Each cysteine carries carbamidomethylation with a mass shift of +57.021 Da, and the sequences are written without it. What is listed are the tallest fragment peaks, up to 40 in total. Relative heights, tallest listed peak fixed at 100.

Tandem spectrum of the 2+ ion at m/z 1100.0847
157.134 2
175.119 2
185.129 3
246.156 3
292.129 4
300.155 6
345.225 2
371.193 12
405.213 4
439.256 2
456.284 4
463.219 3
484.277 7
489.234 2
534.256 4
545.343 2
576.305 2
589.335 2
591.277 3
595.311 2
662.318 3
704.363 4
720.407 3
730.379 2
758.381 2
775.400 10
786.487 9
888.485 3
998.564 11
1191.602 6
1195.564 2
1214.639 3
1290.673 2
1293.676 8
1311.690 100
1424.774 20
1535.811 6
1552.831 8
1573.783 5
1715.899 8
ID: AIADLYQLPDTPDQLSLVAR
Chance of being right: 0.98
Chemical formula: C98H159N25O32
Error: -1.6 ppm
Intensity explained: 84%
Bond coverage: 13 of 19
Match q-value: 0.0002
Stretches of unproven order: A1-I2, A3-D4, D10-T11, P12-D13, Q14-L15, S16-L17
Peaks accounted for: 1311.690 = y12, 1424.774 = y13, 371.193 = b4, 998.564 = y9, 775.400 = b7, 786.487 = y7, 1552.831 = y14, 1715.899 = y15, 1293.676 = y12-H2O, 484.277 = b5, 300.155 = IAD internal, 1535.811 = y14-NH3, 405.213 = LYQ internal, 292.129 = YQ internal, 456.284 = a5, 1214.639 = y11, 888.485 = b8, 246.156 = y2, 185.129 = b2, 463.219 = ADLY internal, 545.343 = y5, 157.134 = a2, 175.119 = y1, 345.225 = y3

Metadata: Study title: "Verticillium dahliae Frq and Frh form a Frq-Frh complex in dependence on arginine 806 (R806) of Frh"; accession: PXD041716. Sample source (organism): Verticillium dahliae JR2. Experimental condition: strain: JR2; material: mycelium; medium: simulated xylem medium; time: 2 days; extract: GFP pull-down eluate. Peptides were generated by digestion with trypsin. The instrument used was Q Exactive HF. The software merged each recognised isotope cluster into one peak at charge 1.